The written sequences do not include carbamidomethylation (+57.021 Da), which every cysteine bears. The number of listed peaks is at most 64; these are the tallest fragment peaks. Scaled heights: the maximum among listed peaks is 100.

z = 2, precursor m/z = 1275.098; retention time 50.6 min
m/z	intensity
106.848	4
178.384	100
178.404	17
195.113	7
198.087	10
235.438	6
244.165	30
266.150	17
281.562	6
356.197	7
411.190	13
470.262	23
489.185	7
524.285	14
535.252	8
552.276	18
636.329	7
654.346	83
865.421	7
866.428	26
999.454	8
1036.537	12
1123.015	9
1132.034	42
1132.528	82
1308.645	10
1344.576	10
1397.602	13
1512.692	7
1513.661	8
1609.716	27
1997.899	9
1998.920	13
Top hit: GTGAPPAPGDFSGEGSQGLPDPSPEPK
Probability: 0.90
Alternative assignments: nothing close
PTMs: none
Formula: C110H165N29O41
Share of listed intensity explained: 66%
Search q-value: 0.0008
Protein's organism: Homo sapiens
Measured neutral mass: 2548.181 Da
Peptide ends: one end was not made by the enzyme
Annotation:
ion	m/z
int PP	195.113
b3-H2O	198.087
y2	244.165
int APP	266.150
int PSPE	411.190
y4	470.262
a7	524.285
int PPAPGD	535.252
b7	552.276
y6-H2O	636.329
y6	654.346
y8	866.428
y20 2+	999.454
y10	1036.537
y23-H2O 2+	1123.015
y23 2+	1132.034
y23 2+ iso1	1132.528
y13	1308.645
b17	1513.661
y20	1997.899

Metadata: Organism(s): Homo sapiens. The sample: material: facial skin (microdermabrasion sample). Peptides were generated by digestion with trypsin. Instrument: Orbitrap Fusion Lumos; fragmentation: HCD.